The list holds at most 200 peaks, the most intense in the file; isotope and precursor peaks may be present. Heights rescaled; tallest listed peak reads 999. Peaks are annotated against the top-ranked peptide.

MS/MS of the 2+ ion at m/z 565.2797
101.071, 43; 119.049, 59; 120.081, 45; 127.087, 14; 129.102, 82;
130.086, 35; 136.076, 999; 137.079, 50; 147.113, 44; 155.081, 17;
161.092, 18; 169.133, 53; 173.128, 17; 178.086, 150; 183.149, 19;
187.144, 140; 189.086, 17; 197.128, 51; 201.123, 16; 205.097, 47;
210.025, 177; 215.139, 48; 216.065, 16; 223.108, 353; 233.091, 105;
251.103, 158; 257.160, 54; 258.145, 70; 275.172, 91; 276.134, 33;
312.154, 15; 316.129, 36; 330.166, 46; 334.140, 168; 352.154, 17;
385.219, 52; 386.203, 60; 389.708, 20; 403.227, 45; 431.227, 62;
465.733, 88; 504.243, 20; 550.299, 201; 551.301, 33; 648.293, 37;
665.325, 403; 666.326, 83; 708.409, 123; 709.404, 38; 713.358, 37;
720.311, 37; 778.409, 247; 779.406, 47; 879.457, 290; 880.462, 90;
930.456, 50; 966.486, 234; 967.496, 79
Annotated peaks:
y1 +K: 147.11
y2 +Q: 275.17
y3 +Q: 403.23
y4 +F: 550.30
y5 +D: 665.33
y6 +L: 778.41
y6++: 389.71
y7 +T: 879.46
y8 +S: 966.49
b2 +YS: 251.10
b3 +T: 352.15
y1-H2O: 129.10
y1-NH3: 130.09
y2-H2O: 257.16
y2-NH3: 258.15
y3-H2O: 385.22
y3-NH3: 386.20
y5-NH3: 648.29
y7-H2O++: 431.23
b2-H2O: 233.09
b3-H2O: 334.14
a2: 223.11
internal-ST-CO: 161.09
internal-TL-CO: 187.14
internal-ST: 189.09
internal-TL-H2O: 197.13
internal-TL: 215.14
internal-FQ: 276.13
internal-TLD-H2O: 312.15
internal-TLD: 330.17
internal-LDFQ: 504.24
Q immonium: 101.07
F immonium: 120.08
Y immonium: 136.08
Y immonium isotope: 137.08
y4 isotope: 551.30
y5 isotope: 666.33
y6 isotope: 779.41
y7 isotope: 880.46
y8 isotope: 967.50
Assignment: YSTLDFQQK
ID confidence: secure, 99%
PTMs: none
Elemental formula: C51H76N12O17
Mass error: -0.3 ppm
Explained intensity: 83%
Protein match: Rhoptry neck protein RON3 (BN1205_064400, V4YW47)
Location: 120-128
Measured neutral mass: 1128.545 Da

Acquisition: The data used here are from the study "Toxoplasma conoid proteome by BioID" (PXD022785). The sample is from Toxoplasma gondii RH. About 2 billion tachyzoites given 150 µM biotin for 24 h, lysed in RIPA, streptavidin magnetic bead enrichment, on-bead trypsin digestion, C18 desalting; nano-UPLC C18 30-min gradient, Q Exactive DDA top-20 HCD, positive mode. The sample: strain: RH Δku80 TATi; material: tachyzoites; treatment: biotin; dose: 150 µM; time: 24 h; medium: ED1 medium in human foreskin fibroblasts; extract: streptavidin pulldown. Proteins were proteolysed with trypsin. Acquisition instrument: Q Exactive.